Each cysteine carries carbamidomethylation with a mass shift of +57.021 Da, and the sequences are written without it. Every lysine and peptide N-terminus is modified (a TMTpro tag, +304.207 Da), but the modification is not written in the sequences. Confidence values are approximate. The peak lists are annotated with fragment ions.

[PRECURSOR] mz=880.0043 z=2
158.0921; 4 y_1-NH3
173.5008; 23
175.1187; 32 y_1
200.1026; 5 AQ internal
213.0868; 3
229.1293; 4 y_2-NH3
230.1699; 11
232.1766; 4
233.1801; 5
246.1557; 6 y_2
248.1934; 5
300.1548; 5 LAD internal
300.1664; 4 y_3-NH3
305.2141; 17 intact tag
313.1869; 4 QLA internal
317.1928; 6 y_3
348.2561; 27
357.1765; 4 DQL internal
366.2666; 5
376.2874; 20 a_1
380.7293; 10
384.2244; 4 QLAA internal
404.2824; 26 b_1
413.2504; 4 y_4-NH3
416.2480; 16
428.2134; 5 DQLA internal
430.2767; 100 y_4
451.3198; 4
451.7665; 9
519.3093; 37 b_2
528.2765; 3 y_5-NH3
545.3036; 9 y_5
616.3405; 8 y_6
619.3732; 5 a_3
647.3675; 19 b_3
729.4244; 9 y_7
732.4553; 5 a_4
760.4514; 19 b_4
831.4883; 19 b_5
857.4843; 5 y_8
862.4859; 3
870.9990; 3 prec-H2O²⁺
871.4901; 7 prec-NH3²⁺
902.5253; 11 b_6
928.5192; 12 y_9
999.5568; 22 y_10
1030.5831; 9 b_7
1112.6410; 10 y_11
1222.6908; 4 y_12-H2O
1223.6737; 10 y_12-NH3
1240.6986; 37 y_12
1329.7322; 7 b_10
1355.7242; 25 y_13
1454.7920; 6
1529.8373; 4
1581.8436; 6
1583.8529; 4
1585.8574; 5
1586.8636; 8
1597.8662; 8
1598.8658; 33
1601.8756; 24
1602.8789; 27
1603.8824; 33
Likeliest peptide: VDQLAAQLADLAAR
Posterior probability: 0.99
PTMs: only the fixed ones; Calculated mass: 1757.9960 Da; Error: -1.1 ppm; Explained intensity: 66%; From protein: Vinculin (Vcl, P85972); Precursor neutral mass: 1757.994 Da; Order not shown by the fragments: none

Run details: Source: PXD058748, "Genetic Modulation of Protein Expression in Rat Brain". Organism of origin: Rattus norvegicus. The sample: material: whole brain. Cleavage enzyme: trypsin. Setup: Orbitrap Fusion, HCD.